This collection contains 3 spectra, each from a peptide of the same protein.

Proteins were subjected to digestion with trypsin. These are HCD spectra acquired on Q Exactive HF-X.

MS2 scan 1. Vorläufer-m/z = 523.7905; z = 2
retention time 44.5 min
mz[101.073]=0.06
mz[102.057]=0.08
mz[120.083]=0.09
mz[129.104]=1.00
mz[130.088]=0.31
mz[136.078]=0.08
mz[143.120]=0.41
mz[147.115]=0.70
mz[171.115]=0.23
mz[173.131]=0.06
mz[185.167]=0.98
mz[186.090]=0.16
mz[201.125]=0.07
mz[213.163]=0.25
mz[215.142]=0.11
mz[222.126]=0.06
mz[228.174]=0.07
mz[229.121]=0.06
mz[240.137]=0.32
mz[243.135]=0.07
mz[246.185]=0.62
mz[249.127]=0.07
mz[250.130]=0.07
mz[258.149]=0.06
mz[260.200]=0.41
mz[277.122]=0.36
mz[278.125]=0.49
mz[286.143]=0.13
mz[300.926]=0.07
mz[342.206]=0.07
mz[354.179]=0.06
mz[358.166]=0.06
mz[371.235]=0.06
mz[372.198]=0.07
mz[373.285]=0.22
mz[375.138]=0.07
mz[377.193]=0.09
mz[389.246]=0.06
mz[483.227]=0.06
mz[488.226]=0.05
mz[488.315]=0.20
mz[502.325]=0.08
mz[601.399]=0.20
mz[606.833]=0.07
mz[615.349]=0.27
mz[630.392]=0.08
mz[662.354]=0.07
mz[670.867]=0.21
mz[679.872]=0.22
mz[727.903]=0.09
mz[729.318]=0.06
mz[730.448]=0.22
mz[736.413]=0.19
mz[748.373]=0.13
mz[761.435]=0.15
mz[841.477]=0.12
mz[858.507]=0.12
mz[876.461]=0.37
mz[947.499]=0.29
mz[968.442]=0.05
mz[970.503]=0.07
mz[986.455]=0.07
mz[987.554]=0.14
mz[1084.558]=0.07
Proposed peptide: VADMQLELK, 99%
Peak annotations: 147.115 (y1); 260.200 (y2); 389.246 (y3); 502.325 (y4); 630.392 (y5); 761.435 (y6); 876.461 (y7); 947.499 (y8); 171.115 (b2); 286.143 (b3); 129.104 (y1-H2O); 130.088 (y1-NH3); 371.235 (y3-H2O); 143.120 (a2); 258.149 (a3); 375.138 (int DMQ); 488.226 (int DMQL); 101.073 (immonium Q); 102.057 (immonium E)
Probably co-isolated: VLEKNEQELDILK, 3+, precursor 524.30. Ions: 213.163 (b2); 342.206 (b3); 373.285 (y3); 488.315 (y4); 601.399 (y5); 730.448 (y6); 858.507 (y7); 970.503 (b8); 987.554 (y8)

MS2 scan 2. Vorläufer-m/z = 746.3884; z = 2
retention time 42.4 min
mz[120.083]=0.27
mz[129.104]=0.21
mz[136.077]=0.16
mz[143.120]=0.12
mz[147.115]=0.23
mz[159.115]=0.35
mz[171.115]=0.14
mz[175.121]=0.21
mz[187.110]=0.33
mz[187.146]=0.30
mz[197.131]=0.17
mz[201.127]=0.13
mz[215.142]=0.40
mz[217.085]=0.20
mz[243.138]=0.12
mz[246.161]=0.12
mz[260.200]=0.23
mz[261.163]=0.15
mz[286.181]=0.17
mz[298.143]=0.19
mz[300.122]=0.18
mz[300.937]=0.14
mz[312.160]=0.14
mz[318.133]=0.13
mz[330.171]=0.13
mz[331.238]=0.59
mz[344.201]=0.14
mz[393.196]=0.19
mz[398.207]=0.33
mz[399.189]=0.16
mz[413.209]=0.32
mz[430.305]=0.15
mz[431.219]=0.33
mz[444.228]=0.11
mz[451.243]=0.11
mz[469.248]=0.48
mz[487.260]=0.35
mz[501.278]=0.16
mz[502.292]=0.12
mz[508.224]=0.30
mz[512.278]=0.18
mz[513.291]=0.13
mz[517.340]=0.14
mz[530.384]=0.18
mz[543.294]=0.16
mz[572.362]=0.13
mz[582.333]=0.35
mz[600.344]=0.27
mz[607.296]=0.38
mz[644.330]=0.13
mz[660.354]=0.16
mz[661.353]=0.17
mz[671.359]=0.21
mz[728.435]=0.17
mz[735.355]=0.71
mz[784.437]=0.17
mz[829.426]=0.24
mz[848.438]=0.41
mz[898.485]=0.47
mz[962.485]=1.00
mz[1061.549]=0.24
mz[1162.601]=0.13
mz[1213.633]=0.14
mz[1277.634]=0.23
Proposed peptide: LTDTVNLQVDM(ox)AR, 99%
Peak annotations: 175.121 (y1); 246.161 (y2); 393.196 (y3); 508.224 (y4); 607.296 (y5); 735.355 (y6); 848.438 (y7); 962.485 (y8); 1061.549 (y9); 1162.601 (y10); 1277.634 (y11); 215.142 (b2); 330.171 (b3); 431.219 (b4); 644.330 (b6); 444.228 (y4-CH4SO); 543.294 (y5-CH4SO); 671.359 (y6-CH4SO); 784.437 (y7-CH4SO); 898.485 (y8-CH4SO); 1213.633 (y11-CH4SO); 197.131 (b2-H2O); 312.160 (b3-H2O); 413.209 (b4-H2O); 512.278 (b5-H2O); 187.146 (a2); 300.122 (int TDT-H2O); 318.133 (int TDT)

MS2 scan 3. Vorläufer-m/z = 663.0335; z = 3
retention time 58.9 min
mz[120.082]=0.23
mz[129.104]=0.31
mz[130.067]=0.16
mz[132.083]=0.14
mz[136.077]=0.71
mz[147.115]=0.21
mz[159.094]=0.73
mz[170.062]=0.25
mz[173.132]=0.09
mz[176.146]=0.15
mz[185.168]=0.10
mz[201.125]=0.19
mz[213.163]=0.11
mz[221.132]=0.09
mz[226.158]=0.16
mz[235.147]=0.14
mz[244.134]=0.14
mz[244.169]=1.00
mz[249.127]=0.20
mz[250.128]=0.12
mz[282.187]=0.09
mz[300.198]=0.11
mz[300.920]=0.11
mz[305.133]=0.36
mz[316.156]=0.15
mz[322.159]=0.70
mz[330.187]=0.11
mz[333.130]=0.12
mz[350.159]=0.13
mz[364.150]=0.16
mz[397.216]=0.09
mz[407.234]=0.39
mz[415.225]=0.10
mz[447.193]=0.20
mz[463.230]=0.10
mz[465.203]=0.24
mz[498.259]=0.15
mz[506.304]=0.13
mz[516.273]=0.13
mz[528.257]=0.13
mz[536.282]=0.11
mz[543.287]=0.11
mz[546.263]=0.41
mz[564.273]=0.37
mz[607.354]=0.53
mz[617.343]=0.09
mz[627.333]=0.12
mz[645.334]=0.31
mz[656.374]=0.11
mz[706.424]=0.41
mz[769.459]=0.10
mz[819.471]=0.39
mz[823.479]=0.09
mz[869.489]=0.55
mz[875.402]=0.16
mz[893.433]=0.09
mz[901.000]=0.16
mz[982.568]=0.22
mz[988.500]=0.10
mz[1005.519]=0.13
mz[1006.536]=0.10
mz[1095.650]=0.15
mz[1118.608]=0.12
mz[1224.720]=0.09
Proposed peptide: WYGLDKELLYVTVYPK, 99%
Peak annotations: 147.115 (y1); 244.169 (y2); 407.234 (y3); 506.304 (y4); 607.354 (y5); 706.424 (y6); 869.489 (y7); 982.568 (y8); 1095.650 (y9); 1224.720 (y10); 819.471 (y14++); 901.000 (y15++); 350.159 (b2); 1005.519 (b8); 1118.608 (b9); 129.104 (y1-H2O); 226.158 (y2-H2O); 875.402 (b7-NH3); 988.500 (b8-NH3); 322.159 (a2); 173.132 (int VT-CO); 201.125 (int VT); 244.134 (int DK); 282.187 (int VTV-H2O); 300.198 (int VTV); 136.077 (immonium Y); 159.094 (immonium W)

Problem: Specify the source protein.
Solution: Alanine--tRNA ligase (alaS, A0ABP2B520, Leuconostoc gasicomitatum).

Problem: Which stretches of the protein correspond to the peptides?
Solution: WYGLDKELLYVTVYPK (117-132), LTDTVNLQVDMAR (561-573), VADMQLELK (750-758).

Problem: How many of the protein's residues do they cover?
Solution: Covered: 38 of 893 residues = 4%.